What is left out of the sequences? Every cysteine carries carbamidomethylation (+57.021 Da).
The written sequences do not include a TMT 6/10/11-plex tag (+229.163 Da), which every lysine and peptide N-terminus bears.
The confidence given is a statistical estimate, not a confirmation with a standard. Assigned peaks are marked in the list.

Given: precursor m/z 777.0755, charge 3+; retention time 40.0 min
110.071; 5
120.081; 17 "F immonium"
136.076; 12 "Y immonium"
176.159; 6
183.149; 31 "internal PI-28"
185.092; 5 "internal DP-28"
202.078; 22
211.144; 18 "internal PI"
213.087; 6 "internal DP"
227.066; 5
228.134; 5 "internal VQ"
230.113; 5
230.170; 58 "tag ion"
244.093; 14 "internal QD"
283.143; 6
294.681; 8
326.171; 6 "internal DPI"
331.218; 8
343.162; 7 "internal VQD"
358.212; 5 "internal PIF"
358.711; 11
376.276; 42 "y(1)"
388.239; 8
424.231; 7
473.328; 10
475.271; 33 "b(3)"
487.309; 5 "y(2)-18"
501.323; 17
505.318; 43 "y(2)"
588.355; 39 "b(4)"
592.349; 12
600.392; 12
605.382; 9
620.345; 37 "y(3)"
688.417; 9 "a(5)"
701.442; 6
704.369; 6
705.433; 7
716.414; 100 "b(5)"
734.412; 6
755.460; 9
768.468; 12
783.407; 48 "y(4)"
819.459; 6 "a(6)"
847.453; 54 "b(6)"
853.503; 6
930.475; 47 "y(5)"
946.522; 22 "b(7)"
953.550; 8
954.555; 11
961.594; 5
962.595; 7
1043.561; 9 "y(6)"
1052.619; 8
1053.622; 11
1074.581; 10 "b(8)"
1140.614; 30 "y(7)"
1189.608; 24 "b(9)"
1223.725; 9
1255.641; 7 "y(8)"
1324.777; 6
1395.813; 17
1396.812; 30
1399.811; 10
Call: SSALQMVQDPIFYDEK
ID confidence: firm, 99%
Mods: only the fixed ones
Theoretical neutral mass: 2328.2077 Da
Precursor error: -1.3 ppm
Cleavages seen: 13 of 15
Protein: Gliding motility protein GldB (EU348_04440, A0A411DJD2)
Observed mass: 2328.205 Da
Cleavage: one end was not made by the enzyme
Residues whose order the peaks leave open: S1-A3

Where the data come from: Source species: Chryseobacterium sp. P567. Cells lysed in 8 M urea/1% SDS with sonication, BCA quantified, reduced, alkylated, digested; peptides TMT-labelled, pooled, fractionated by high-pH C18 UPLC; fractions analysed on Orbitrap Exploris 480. Sample conditions: strain: WX1; material: cells; time: 24 h; medium: doxycycline degradation medium. Digestion enzyme: trypsin. Fragmentation was carried out by HCD, with Orbitrap Exploris 480 as the instrument.